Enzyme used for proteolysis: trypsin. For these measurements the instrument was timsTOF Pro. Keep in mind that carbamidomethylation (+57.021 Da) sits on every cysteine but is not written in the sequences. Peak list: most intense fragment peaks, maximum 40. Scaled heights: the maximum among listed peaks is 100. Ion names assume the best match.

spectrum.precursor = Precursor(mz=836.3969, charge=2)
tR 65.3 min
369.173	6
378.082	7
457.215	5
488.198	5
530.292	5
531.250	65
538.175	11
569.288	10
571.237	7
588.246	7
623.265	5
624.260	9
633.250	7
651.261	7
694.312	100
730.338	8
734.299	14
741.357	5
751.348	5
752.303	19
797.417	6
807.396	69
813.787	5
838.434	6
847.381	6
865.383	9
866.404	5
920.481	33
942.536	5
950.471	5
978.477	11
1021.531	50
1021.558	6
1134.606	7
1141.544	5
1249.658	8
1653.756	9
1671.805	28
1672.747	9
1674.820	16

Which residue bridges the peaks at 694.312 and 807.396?
Peak-to-peak difference 113.084; matches leucine or isoleucine (L/I), residue mass 113.084.

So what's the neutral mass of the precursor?
1670.779 Da [(m/z − 1.00728) × 2].

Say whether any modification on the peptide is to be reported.
No, none to report.

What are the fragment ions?
531.250 → y5
694.312 → y6
807.396 → y7
920.481 → y8
1021.531 → y9
1134.606 → y10
1249.658 → y11
538.175 → b5
651.261 → b6
752.303 → b7
865.383 → b8
978.477 → b9
1141.544 → b10
633.250 → b6-H2O
734.299 → b7-H2O
847.381 → b8-H2O
623.265 → a6

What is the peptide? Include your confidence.
  YSDGDLTLIYPDGSR: very high, 99%